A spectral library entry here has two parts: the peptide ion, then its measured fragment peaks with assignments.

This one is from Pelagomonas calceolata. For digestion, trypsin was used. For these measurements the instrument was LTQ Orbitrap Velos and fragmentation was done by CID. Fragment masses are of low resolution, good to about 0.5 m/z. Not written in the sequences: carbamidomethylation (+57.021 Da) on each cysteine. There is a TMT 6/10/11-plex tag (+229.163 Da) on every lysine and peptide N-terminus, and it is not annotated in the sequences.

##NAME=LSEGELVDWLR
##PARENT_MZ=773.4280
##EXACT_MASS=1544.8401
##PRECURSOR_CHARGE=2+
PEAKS
- 230.06;0.10
- 315.19;0.06 (a1)
- 343.21;0.12 (b1)
- 412.28;0.06 (b2-H2O)
- 430.26;0.08 (b2)
- 439.24;0.05
- 457.40;0.07
- 474.25;0.91 (y3)
- 475.39;0.22 (y3+i)
- 531.32;0.06 (a3)
- 559.30;0.17 (b3)
- 582.96;0.08
- 589.30;0.06 (y4)
- 659.78;0.09
- 682.01;0.07
- 688.27;0.11 (y5)
- 692.40;0.06
- 702.97;0.05
- 711.42;0.06
- 717.61;0.07
- 721.30;0.05
- 727.82;0.05
- 737.97;0.05
- 740.67;0.05
- 745.45;0.30 (b5)
- 746.38;0.12 (b5+i)
- 801.50;0.16 (y6)
- 802.42;0.06 (y6+i)
- 817.39;0.06
- 858.45;0.21 (b6)
- 859.49;0.07 (b6+i)
- 873.87;0.14
- 874.73;0.06
- 922.25;0.10
- 939.66;0.06 (b7-H2O)
- 957.52;0.19 (b7)
- 958.75;0.06
- 987.48;0.20 (y8)
- 988.49;0.11 (y8+i)
- 989.91;0.07
- 1031.17;0.10
- 1032.08;0.07
- 1071.78;0.09
- 1072.59;1.00 (b8)
- 1073.53;0.48 (b8+i)
- 1074.56;0.11
- 1080.53;0.06
- 1081.30;0.19
- 1082.52;0.05
- 1089.59;0.05
- 1090.29;0.06
- 1116.56;0.08 (y9)
- 1203.62;0.24 (y10)
- 1204.78;0.12 (y10+i)
- 1258.80;0.08
- 1316.67;0.06
- 1317.80;0.05
- 1371.69;0.09 (b10)
- 1372.86;0.06 (b10+i)
- 1387.88;0.13
- 1388.71;0.19
- 1389.87;0.17
- 1390.83;0.10
- 1391.89;0.09
$$$$
Reliability: 99%

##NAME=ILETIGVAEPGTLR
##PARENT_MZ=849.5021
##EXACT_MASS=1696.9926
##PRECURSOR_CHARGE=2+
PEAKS
- 315.20;0.13 (a1)
- 343.21;0.25 (b1)
- 344.40;0.04
- 456.29;0.16 (b2)
- 483.27;0.05
- 525.28;0.05 (y5-H2O)
- 526.22;0.12 (y5-NH3)
- 543.30;1.00 (y5)
- 544.29;0.32 (y5+i)
- 557.41;0.06 (a3)
- 585.34;0.41 (b3)
- 586.32;0.10 (b3+i)
- 642.37;0.05
- 668.46;0.07 (b4-H2O)
- 672.43;0.09 (y6)
- 686.41;0.28 (b4)
- 687.37;0.11 (b4+i)
- 688.44;0.06
- 692.24;0.04
- 743.35;0.19 (y7)
- 744.39;0.07 (y7+i)
- 754.46;0.04
- 771.67;0.04 (a5)
- 781.55;0.15 (b5-H2O)
- 782.47;0.08
- 793.38;0.07
- 799.53;0.28 (b5)
- 800.49;0.13 (b5+i)
- 801.49;0.04
- 806.64;0.05
- 814.63;0.04
- 818.42;0.05
- 819.29;0.05
- 856.72;0.18 (b6)
- 857.58;0.09 (b6+i)
- 899.52;0.48 (y9)
- 900.52;0.17 (y9+i)
- 901.56;0.07
- 927.79;0.04
- 955.60;0.27 (b7)
- 956.61;0.14 (b7+i)
- 1012.56;0.17 (y10)
- 1013.60;0.09 (y10+i)
- 1026.72;0.16 (b8)
- 1027.62;0.14
- 1113.65;0.30 (y11)
- 1114.66;0.17 (y11+i)
- 1115.61;0.05
- 1127.81;0.04
- 1137.70;0.05 (b9-H2O)
- 1155.68;0.54 (b9)
- 1156.69;0.30 (b9+i)
- 1157.66;0.09
- 1224.87;0.04
- 1242.69;0.15 (y12)
- 1243.67;0.12 (y12+i)
- 1355.81;0.30 (y13)
- 1356.83;0.21 (y13+i)
- 1357.76;0.09
- 1539.98;0.06
- 1540.85;0.18
- 1541.85;0.15
- 1542.83;0.08
- 1543.99;0.07
$$$$
Reliability: 99%

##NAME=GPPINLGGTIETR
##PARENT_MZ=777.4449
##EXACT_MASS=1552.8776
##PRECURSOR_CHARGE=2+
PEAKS
- 230.16;0.43
- 276.35;0.81 (y2)
- 287.15;0.44 (b1)
- 484.55;0.22
- 519.38;0.18
- 560.69;0.20
- 566.47;0.43 (a4)
- 569.24;0.22
- 570.19;0.18
- 571.45;0.37
- 572.43;0.31
- 594.57;0.62 (b4)
- 595.74;0.48
- 596.42;0.18
- 618.38;0.25
- 619.52;0.17
- 626.44;0.23
- 634.40;0.99 (y12(2+))
- 635.16;0.77
- 667.07;0.20
- 675.25;0.19
- 697.93;0.19
- 708.47;0.88 (b5)
- 709.46;0.42 (b5+i)
- 731.47;0.21
- 732.75;0.21
- 733.46;1.00 (y7)
- 734.49;0.28 (y7+i)
- 741.52;0.21
- 742.38;0.18
- 749.47;0.24
- 795.25;0.19
- 821.74;0.41 (b6)
- 822.54;0.24 (b6+i)
- 846.51;0.41 (y8)
- 878.58;0.31 (b7)
- 935.67;0.18 (b8)
- 960.61;0.63 (y9)
- 961.62;0.32 (y9+i)
- 980.63;0.28
- 981.61;0.41
- 992.58;0.27
- 1036.66;0.25 (b9)
- 1037.75;0.25
- 1085.18;0.16
- 1149.79;0.28 (b10)
- 1170.79;0.46 (y11)
- 1171.84;0.26 (y11+i)
- 1250.96;0.19
- 1267.80;0.87 (y12)
- 1268.69;0.56 (y12+i)
- 1270.10;0.19
- 1278.85;0.99 (b11)
- 1279.80;0.60 (b11+i)
- 1325.02;0.44
- 1325.81;0.32
- 1379.89;0.25 (b12)
- 1380.95;0.17 (b12+i)
- 1396.00;0.56
- 1397.01;0.83
- 1397.84;0.76
- 1398.99;0.43
- 1399.84;0.50
- 1400.88;0.32
$$$$
Reliability: 99%